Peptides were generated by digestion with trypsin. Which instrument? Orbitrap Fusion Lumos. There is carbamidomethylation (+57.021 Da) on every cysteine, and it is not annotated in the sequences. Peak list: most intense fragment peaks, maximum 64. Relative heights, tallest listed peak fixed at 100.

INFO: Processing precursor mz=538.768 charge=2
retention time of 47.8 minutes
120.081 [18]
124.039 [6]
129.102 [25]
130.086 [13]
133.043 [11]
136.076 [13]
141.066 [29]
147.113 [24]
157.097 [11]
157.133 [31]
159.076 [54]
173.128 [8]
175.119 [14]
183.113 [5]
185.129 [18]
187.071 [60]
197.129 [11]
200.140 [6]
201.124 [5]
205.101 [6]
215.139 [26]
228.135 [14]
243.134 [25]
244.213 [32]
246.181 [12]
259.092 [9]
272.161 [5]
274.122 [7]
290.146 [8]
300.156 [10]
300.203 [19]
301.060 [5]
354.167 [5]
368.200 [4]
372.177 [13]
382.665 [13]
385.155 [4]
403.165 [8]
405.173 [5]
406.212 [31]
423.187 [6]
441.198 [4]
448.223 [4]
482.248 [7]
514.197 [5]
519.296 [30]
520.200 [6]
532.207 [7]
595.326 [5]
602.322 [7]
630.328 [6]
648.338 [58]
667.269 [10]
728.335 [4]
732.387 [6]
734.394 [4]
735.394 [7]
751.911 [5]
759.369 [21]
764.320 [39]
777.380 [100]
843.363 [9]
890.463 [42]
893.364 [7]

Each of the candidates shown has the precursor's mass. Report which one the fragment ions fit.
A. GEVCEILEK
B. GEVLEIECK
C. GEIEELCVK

Choice C (GEIEELCVK).

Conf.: 0.99
Labelled peaks: 129.102 -> y1-H2O | 130.086 -> y1-NH3 | 133.043 -> C(cam) immonium | 147.113 -> y1 | 159.076 -> a2 | 187.071 -> b2 | 215.139 -> int EI-CO | 243.134 -> int EI | 246.181 -> y2 | 259.092 -> int EE | 272.161 -> a3 | 274.122 -> int LC | 300.156 -> b3 | 354.167 -> int EIE-H2O | 372.177 -> int EIE | 385.155 -> int ELC-H2O | 403.165 -> int ELC | 406.212 -> y3 | 519.296 -> y4 | 532.207 -> int EELC | 630.328 -> y5-H2O | 648.338 -> y5 | 759.369 -> y6-H2O | 777.380 -> y6 | 890.463 -> y7
Another precursor seems to contribute: ALEPFDDDR/2 at m/z 539.25, with 175.119 -> y1 | 185.129 -> b2 | 290.146 -> y2 | 405.173 -> y3 | 520.200 -> y4 | 667.269 -> y5 | 764.320 -> y6 | 893.364 -> y7